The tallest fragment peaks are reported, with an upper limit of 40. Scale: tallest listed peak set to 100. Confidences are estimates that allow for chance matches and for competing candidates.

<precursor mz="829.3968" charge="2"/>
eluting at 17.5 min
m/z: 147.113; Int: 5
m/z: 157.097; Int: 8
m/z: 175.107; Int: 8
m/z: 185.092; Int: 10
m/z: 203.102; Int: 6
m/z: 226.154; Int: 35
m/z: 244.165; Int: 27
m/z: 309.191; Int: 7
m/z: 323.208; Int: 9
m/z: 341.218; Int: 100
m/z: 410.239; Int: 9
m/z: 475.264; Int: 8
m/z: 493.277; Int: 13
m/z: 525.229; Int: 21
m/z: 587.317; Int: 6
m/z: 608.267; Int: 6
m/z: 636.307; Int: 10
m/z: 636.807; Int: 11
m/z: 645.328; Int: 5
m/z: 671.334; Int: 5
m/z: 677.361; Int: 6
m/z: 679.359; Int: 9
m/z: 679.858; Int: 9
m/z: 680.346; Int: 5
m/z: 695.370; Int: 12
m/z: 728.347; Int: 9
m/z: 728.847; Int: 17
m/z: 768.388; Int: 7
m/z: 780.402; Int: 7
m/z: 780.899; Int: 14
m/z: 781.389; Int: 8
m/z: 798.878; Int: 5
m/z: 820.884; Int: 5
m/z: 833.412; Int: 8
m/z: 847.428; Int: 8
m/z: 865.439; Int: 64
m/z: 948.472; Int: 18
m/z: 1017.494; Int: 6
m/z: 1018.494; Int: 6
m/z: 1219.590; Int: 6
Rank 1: TTPSPKT[+79.9663]PPGSGEPPK - 0.99
Modified residues: phosphorylation on T7 | Molecular formula: C69H113N18O27P | Monoisotopic mass: 1656.7760 Da | Matched intensity: 80% | Bond coverage: 8 of 15 | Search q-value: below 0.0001 | From protein: Microtubule-associated protein tau (Mapt, P10637) | Residues: 467-482 | Species: Mus musculus | Order taken from the database: P3-S4, P5-T7, G10-E13
Interpreted peaks: 147.113: y1; 175.107: a2; 185.092: b2-H2O; 203.102: b2; 226.154: y2-H2O; 244.165: y2; 323.208: y3-H2O; 341.218: y3; 410.239: internal PSPK; 525.229: internal PPGSGE; 587.317: y12-H3PO4^2; 636.307: y12^2; 636.807: y12^2+i; 671.334: y7; 679.359: y14-H3PO4^2; 679.858: y14-H3PO4^2+i; 695.370: b7-H3PO4; 728.347: y14^2; 768.388: y8; 780.402: prec-H3PO4^2; 780.899: prec-H3PO4^2+i; 820.884: prec-NH3^2; 847.428: y9-H2O; 865.439: y9; 948.472: y10-H3PO4; 1219.590: b13-H3PO4

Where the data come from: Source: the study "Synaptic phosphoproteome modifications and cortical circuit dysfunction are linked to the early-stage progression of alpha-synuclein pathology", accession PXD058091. Sample species: Mus musculus. Sample details: strain: C57; material: sensorimotor cortex homogenate; treatment: alpha-synuclein preformed fibrils; time: 3 months post-injection; extract: phosphopeptide enrichment (PolyMAC). The peptides result from digestion with trypsin. Run on Orbitrap Fusion Lumos, fragmented with HCD.